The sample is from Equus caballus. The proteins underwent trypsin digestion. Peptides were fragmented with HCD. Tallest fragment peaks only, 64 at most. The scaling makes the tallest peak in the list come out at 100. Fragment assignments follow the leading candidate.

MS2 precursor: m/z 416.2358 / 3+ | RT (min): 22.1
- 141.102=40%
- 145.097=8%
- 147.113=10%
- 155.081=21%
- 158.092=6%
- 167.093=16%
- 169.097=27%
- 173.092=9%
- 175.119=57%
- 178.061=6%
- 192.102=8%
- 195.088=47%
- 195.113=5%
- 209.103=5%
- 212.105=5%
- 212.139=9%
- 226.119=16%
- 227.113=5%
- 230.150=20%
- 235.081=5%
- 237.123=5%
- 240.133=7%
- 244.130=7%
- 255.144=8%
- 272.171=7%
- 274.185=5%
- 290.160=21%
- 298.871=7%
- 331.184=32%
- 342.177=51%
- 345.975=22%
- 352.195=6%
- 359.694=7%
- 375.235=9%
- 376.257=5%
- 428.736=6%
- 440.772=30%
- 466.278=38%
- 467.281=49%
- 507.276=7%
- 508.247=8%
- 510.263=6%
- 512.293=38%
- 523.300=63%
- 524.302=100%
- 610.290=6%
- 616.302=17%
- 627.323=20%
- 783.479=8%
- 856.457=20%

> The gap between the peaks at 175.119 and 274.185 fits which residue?
For a gap of 99.066, the match is valine (V), with residue mass 99.068.

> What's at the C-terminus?
R, arginine.

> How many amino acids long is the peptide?
Length: 10 residues.

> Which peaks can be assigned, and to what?
- 175.119: y1
- 274.185: y2
- 375.235: y3
- 512.293: y4
- 627.323: y5
- 856.457: y7
- 428.736: y7^2+
- 510.263: y8^2+
- 158.092: y1-NH3
- 610.290: y5-NH3
- 359.694: b6-NH3^2+

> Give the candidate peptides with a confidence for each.
VKYTKDHTVR (high)

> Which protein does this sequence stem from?
Transcription intermediary factor 1-beta (TRIM28, A0A3Q2I129), residues 184 to 193.

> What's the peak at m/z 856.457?
Identity of m/z 856.457: y7 - the last 7 residues (TKDHTVR), charge 1+.

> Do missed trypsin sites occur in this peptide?
2 missed, following K2 and K5.